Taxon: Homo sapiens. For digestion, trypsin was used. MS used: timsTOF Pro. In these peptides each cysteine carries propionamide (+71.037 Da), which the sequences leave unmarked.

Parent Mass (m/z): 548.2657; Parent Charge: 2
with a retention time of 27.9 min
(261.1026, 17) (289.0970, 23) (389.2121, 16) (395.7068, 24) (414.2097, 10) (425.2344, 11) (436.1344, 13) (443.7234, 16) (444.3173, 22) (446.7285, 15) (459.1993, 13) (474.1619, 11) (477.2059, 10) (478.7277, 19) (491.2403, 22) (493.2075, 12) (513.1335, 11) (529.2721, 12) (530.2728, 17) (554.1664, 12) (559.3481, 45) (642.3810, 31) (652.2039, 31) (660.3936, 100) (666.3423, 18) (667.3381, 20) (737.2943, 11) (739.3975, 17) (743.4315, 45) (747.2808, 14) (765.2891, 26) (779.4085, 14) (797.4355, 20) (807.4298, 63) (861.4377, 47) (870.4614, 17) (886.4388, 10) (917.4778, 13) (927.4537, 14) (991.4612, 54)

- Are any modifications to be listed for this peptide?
  Yes. On the peptide: oxidation on M3.

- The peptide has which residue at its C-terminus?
  That is lysine (K).

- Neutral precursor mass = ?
  Multiplying (m/z − 1.00728) by 2 gives a neutral mass of 1094.517 Da.

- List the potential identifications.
  NCM(ox)TDLLAK (99%)

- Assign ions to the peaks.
  a2	261.1026
b2	289.0970
y7-NH3++	395.7068
b3	436.1344
y4	444.3173
internal M(ox)TDL	477.2059
y8++	491.2403
y5	559.3481
y6-H2O	642.3810
b5	652.2039
y6	660.3936
a6	737.2943
y7-CH4SO	743.4315
b6-H2O	747.2808
b6	765.2891
y7	807.4298
y8-CH4SO	917.4778